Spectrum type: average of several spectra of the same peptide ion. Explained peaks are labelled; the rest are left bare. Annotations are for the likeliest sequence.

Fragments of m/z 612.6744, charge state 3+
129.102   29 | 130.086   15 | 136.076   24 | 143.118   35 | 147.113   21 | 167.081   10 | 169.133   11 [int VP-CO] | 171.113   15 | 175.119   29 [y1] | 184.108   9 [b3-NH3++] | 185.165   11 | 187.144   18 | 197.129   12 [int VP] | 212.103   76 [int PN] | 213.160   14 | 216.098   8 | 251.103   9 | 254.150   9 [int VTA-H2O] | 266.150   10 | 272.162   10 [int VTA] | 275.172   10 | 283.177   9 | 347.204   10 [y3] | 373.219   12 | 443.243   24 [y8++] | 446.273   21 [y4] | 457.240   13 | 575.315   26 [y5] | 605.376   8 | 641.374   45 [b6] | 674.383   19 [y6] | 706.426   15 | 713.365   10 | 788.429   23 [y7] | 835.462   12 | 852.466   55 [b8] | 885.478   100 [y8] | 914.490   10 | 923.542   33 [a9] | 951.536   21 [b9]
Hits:
1. IRNGTVPNVPNVEVTAR: 99%
Modifications: none
Formula: C78H134N26O25
Theoretical neutral mass: 1835.0013 Da
Protein: Uncharacterized protein YbjD (ybjD, P75828)
Location: 168-184
Taxon: Escherichia coli
Order not shown by the fragments: I1-V6, P7-N8, T15-A16

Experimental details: The sample was obtained from Escherichia coli. Spectra were acquired by HCD fragmentation.